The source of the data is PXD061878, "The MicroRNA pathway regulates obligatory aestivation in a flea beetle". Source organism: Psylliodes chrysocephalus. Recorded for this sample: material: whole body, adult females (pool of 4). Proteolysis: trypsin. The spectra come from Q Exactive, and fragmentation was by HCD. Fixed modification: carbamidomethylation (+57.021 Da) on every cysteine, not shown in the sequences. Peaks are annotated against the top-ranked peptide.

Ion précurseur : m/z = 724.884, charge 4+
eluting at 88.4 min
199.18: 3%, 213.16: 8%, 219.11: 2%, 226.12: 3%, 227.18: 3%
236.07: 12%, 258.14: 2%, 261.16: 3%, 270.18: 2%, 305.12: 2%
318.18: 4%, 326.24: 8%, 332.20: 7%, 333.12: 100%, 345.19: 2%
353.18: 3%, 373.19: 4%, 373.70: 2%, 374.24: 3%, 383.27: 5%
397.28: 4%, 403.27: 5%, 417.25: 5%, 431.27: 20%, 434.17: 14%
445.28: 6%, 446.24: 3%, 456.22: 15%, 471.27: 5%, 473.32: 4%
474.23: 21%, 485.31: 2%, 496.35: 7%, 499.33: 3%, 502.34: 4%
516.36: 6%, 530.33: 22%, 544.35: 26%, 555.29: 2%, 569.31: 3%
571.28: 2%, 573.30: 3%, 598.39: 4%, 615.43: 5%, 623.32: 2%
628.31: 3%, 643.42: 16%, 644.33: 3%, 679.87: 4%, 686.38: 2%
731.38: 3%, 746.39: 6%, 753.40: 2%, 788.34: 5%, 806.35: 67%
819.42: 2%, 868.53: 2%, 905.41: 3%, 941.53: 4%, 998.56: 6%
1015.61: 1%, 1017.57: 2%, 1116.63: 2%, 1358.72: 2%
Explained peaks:
y3 +VQK: 374.24
y4 +V: 473.32
y6 +EE: 731.38
y8 +PI: 941.53
y8++: 471.27
y9 +G: 998.56
b2 +IL: 227.18
b13: 1358.72
b13++: 679.87
b14++ +F: 753.40
y2-NH3: 258.14
a2: 199.18
Sequence: ILAGELDHLPEVAFYMVGPIEEVVQK, probability 90%
Formula: C134H210N30O39S | Monoisotopic mass: 2895.5092 Da | Cleavages seen: 8 of 25 | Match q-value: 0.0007 | Protein match: ATP synthase subunit beta (PSYICH_LOCUS10510, A0A9P0GE64) | Species: Psylliodes chrysocephalus | Measured neutral mass: 2895.507 Da